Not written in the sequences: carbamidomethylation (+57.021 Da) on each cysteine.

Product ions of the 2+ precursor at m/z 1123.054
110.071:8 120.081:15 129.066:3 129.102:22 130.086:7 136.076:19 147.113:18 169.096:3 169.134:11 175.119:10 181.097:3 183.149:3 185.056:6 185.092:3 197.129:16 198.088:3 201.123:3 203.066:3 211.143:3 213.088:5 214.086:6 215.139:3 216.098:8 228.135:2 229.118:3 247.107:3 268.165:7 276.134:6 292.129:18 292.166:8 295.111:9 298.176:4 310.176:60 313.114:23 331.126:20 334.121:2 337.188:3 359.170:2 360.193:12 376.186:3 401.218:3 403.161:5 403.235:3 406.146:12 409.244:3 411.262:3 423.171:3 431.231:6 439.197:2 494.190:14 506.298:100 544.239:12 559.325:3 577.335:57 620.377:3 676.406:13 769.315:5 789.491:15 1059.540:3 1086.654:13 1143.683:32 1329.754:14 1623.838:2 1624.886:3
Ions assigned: immonium F 120.08; y1-H2O 129.10; y1-NH3 130.09; immonium Y 136.08; y1 147.11; int. AP 169.10; int. PV-CO 169.13; b2-H2O 185.06; int. PS 185.09; int. PV 197.13; int. SQ-H2O 198.09; int. SI 201.12; b2 203.07; int. SQ 216.10; int. VAP 268.17; int. QF 276.13; int. QY 292.13; y2-H2O 292.17; int. FM(ox) 295.11; int. PSI 298.18; y2 310.18; b3-H2O 313.11; b3 331.13; int. M(ox)W 334.12; int. PVY 360.19; y3 409.24; int. PSIL 411.26; int. QFM(ox) 423.17; int. APVY 431.23; int. YQF 439.20; b4 494.19; y4 506.30; y5 577.34; y6 676.41; b6 769.32; y7 789.49; y10 1086.65; y11 1143.68; y12 1329.75; y14 1623.84
Potential peptides:
- DSQYQFM(ox)WGPSILVAPVYK: near certain, 99%
Modified residues: oxidation on M7; Molecular formula: C106H153N23O29S; Theoretical neutral mass: 2244.0925 Da; Explained intensity: 85%; Backbone bonds with an ion: 15 of 18; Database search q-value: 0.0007

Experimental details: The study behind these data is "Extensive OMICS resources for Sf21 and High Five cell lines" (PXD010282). The study's record names Spodoptera frugiperda and Trichoplusia ni. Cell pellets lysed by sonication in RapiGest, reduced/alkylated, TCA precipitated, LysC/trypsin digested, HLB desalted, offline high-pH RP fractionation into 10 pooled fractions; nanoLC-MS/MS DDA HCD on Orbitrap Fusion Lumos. Sample conditions: strain: Sf21; material: cells; extract: tryptic peptides, high pH reversed-phase prefractionated; method: MaxQuant Andromeda peak list, HCD FTMS. For digestion, trypsin was used. Peaks come from MaxQuant's processed lists, in which most multiply charged fragments are given as 1+.